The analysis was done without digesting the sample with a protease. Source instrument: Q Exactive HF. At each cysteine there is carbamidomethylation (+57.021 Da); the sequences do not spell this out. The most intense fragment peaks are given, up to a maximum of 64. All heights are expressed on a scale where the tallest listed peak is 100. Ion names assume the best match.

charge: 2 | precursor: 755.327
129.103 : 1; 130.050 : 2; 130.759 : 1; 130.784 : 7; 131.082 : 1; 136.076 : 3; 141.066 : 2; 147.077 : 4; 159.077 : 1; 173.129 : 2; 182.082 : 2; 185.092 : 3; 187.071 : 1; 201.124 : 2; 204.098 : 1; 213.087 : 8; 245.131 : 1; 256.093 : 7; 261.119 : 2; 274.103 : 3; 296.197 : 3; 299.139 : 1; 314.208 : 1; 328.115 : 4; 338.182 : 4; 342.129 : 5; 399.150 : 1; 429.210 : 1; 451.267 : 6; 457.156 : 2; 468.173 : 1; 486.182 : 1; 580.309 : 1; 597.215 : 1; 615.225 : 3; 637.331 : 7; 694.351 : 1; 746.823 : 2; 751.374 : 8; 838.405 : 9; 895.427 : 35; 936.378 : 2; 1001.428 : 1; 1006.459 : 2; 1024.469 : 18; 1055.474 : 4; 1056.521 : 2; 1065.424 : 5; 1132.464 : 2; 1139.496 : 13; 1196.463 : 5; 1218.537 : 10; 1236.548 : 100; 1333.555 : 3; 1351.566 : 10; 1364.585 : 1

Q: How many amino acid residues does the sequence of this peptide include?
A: Number of residues: 14.

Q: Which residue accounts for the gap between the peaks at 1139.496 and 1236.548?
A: That is a gap of 97.052, so it matches proline (P) (residue mass 97.053).

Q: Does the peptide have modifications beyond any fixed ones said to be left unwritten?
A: Modifications to report: none.

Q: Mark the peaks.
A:
1236.55,y11
895.43,y8
1024.47,y9
1139.50,y10
1351.57,y12
1218.54,y11-18
838.41,y7
213.09,int. DP
751.37,y6
637.33,y5
256.09,b3-18
451.27,y3
342.13,int. PDE
338.18,y2
328.12,int. DPD
136.08,Imm-Y
615.23,b6
185.09,int. DP-28
274.10,b3
1333.56,y12-18
457.16,int. DPDE
141.07,b2-18
1006.46,y9-18
182.08,y1
597.22,b6-18
486.18,b5
187.07,int. EG
399.15,int. PDEG
580.31,y4
468.17,b5-18
131.08,a2
159.08,b2

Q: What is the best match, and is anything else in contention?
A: ASDPDEGSNGELRY (almost certain)

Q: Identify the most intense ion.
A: Ion: y11. m/z: 1236.548. Corresponds to the last 11 residues (PDEGSNGELRY), charge 1+.

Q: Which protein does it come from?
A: Protocadherin alpha-C2 (PCDHAC2, Q9Y5I4), residues 281 to 294.

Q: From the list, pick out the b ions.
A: b2, b3, b5 and b6.

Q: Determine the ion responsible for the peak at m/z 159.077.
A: The peak at m/z 159.077 belongs to b2, i.e. the first 2 residues (AS), charge 1+.